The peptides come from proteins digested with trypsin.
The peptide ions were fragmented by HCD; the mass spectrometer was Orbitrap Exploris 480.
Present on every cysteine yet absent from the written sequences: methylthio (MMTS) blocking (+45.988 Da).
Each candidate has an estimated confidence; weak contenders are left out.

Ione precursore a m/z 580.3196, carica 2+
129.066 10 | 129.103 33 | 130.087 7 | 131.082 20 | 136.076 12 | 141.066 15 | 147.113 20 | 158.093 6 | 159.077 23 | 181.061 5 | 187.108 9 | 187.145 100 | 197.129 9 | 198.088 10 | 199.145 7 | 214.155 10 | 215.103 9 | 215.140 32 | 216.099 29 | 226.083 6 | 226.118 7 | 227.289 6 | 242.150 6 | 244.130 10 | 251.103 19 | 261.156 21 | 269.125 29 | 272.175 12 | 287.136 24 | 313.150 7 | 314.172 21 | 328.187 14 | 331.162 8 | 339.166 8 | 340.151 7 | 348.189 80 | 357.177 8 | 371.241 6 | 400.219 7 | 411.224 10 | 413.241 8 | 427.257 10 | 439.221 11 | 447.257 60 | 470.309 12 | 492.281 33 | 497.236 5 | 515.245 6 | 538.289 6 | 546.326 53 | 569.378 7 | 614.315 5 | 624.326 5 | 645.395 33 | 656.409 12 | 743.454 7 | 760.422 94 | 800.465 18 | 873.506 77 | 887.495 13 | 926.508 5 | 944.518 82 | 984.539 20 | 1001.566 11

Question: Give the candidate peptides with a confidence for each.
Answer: ASQLDVVVSNK (confidence 0.99)

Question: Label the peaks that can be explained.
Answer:
- 129.10: y1-H2O
- 130.09: y1-NH3
- 131.08: a2
- 141.07: b2-H2O
- 147.11: y1
- 159.08: b2
- 187.11: internal VS
- 198.09: internal SQ-H2O
- 199.15: internal VV
- 214.16: internal QL-CO
- 215.10: internal DV
- 216.10: internal SQ
- 242.15: internal QL
- 244.13: y2-NH3
- 261.16: y2
- 269.13: b3-H2O
- 287.14: b3
- 314.17: internal DVV
- 328.19: internal LDV
- 331.16: y3-NH3
- 348.19: y3
- 357.18: internal QLD
- 400.22: b4
- 413.24: internal DVVV
- 427.26: internal LDVV
- 447.26: y4
- 492.28: y9-H2O++
- 497.24: b5-H2O
- 515.25: b5
- 546.33: y5
- 614.32: b6
- 645.40: y6
- 760.42: y7
- 873.51: y8
- 984.54: y9-NH3
- 1001.57: y9

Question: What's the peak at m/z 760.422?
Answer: It is y7 at m/z 760.422: the last 7 residues (DVVVSNK), charge 1+.

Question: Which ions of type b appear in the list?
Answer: b2, b3, b4, b5 and b6.

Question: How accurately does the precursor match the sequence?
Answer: Error +0.2 ppm vs. calculated m/z 580.3195.